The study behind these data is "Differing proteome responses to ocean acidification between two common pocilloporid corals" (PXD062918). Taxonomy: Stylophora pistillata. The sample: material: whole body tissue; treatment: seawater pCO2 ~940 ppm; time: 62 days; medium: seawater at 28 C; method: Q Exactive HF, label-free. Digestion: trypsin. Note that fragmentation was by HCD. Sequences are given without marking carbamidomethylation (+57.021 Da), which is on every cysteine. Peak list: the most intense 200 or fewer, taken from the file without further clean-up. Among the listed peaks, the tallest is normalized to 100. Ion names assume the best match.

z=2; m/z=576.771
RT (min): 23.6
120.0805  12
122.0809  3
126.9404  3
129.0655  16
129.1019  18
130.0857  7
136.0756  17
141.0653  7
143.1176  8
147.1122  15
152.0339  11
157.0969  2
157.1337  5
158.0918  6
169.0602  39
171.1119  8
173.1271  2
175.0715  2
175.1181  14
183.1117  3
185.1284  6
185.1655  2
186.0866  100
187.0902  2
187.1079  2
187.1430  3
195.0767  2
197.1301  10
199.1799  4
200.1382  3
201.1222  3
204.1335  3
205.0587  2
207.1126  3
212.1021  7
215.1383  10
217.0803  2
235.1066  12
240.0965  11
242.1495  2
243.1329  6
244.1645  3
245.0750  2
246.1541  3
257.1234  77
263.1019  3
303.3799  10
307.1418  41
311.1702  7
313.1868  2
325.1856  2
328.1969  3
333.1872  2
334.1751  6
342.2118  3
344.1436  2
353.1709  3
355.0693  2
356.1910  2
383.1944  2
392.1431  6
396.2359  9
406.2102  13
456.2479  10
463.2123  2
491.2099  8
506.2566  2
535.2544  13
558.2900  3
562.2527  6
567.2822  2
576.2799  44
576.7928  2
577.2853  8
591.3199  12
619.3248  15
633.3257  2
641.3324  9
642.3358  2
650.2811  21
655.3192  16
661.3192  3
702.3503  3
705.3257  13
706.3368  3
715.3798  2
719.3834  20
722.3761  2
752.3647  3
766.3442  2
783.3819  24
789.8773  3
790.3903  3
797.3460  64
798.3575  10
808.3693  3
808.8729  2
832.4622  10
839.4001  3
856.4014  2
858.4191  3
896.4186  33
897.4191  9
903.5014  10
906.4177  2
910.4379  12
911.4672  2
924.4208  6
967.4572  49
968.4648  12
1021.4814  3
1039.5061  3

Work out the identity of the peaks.
186.0866 b2; 257.1234 b3; 797.3460 y6; 967.4572 y8; 307.1418 y2; 169.0602 b2-NH3; 896.4186 y7; 650.2811 y5; 129.1019 y1-H2O; 147.1122 y1; 406.2102 y3; 535.2544 y4; 120.0805 imm. F; 235.1066 internal-FD-CO; 968.4648 y8 iso1; 240.0965 b3-NH3; 897.4191 y7 iso1; 171.1119 internal-AV; 143.1176 internal-AV-CO; 491.2099 internal-VFDE; 130.0857 y1-NH3; 392.1431 internal-FDE; 158.0918 a2; 328.1969 a4; 263.1019 internal-FD; 217.0803 internal-DE-CO; 187.0902 b2 iso1; 344.1436 internal-DEV; 245.0750 internal-DE; 356.1910 b4

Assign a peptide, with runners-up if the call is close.
GQAVFDEVCK
Match probability: 0.99
Runners-up: none close

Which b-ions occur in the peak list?
b2, b3 and b4.

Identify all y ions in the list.
y1, y2, y3, y4, y5, y6, y7 and y8.